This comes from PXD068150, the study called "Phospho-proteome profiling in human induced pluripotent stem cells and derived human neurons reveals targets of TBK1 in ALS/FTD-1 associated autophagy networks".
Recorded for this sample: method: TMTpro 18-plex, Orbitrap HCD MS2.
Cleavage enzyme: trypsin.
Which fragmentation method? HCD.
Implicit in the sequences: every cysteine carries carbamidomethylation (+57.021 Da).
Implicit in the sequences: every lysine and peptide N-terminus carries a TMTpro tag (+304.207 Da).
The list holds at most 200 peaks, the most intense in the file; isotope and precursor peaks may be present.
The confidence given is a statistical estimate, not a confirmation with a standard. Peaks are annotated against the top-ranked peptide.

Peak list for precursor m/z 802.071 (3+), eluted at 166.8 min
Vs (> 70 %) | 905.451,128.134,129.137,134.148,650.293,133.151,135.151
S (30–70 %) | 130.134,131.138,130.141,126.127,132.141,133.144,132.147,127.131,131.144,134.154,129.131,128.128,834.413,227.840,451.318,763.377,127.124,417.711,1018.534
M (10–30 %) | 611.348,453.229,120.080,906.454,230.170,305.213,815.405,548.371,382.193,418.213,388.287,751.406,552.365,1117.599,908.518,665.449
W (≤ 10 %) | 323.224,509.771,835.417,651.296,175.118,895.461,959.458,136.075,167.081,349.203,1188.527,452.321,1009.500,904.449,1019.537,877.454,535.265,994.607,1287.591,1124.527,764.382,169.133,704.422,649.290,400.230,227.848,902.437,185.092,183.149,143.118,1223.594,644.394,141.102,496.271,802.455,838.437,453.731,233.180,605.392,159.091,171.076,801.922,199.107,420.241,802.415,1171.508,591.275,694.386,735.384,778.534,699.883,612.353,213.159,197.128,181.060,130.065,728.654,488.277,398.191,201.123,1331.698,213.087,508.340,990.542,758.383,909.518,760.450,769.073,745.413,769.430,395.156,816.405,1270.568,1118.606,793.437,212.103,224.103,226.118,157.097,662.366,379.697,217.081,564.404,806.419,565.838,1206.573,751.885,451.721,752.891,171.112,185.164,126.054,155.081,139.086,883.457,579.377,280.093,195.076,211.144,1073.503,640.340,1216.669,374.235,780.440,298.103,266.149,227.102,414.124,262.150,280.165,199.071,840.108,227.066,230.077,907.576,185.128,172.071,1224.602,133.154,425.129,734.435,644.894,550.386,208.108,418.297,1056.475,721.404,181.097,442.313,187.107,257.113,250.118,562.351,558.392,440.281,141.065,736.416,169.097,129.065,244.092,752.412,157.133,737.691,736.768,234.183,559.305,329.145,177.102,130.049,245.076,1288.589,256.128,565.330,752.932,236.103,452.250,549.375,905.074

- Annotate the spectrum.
  905.45 (b6); 128.13 (reporter); 129.14 (reporter); 134.15 (reporter); 650.29 (b3); 133.15 (reporter); 135.15 (reporter); 130.13 (reporter); 131.14 (reporter); 130.14 (reporter); 126.13 (reporter); 132.14 (reporter); 133.14 (reporter); 132.15 (reporter); 127.13 (reporter); 131.14 (reporter); 134.15 (reporter); 129.13 (reporter); 128.13 (reporter); 834.41 (b5); 451.32 (y1); 763.38 (b4); 127.12 (reporter); 1018.53 (b7); 611.35 (y2); 906.45 (b6 13C); 305.21 (whole tag); 815.41 (y4); 751.41 (y4-CH4SO); 1117.60 (b8); 835.42 (b5 13C); 651.30 (b3 13C); 895.46 (y6-CH4SO); 959.46 (y6); 1188.53 (y8); 452.32 (y1 13C); 1009.50 (y7-CH4SO); 1019.54 (b7 13C); 877.45 (a6); 535.27 (b2); 1287.59 (y9); 1124.53 (y8-CH4SO); 764.38 (b4 13C); 902.44 (y5); 1223.59 (y9-CH4SO); 838.44 (y5-CH4SO); 420.24 (b1); 1171.51 (y8-NH3); 694.39 (y3-CH4SO); 735.38 (a4); 612.35 (y2 13C); 213.16 (internal LV); 1331.70 (b10); 990.54 (a7); 758.38 (y3); 816.41 (y4 13C); 1270.57 (y9-NH3); 1118.61 (b8 13C); 379.70 (y3 2+); 806.42 (a5); 451.72 (y5 2+); 185.16 (internal LV-CO); 1073.50 (y7); 1216.67 (b9); 230.08 (internal DN); 185.13 (internal IA); 172.07 (internal NG); 1224.60 (y9-CH4SO 13C); 133.15 (reporter); 1056.48 (y7-NH3); 752.41 (y4-CH4SO 13C); 157.13 (internal IA-CO); 329.15 (internal VDN); 1288.59 (y9 13C)

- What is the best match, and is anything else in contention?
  {"DDDIAALVVDNGSGM[Oxidation]CK": 0.99}

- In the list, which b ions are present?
  b1, b2, b3, b4, b5, b6, b7, b8, b9 and b10.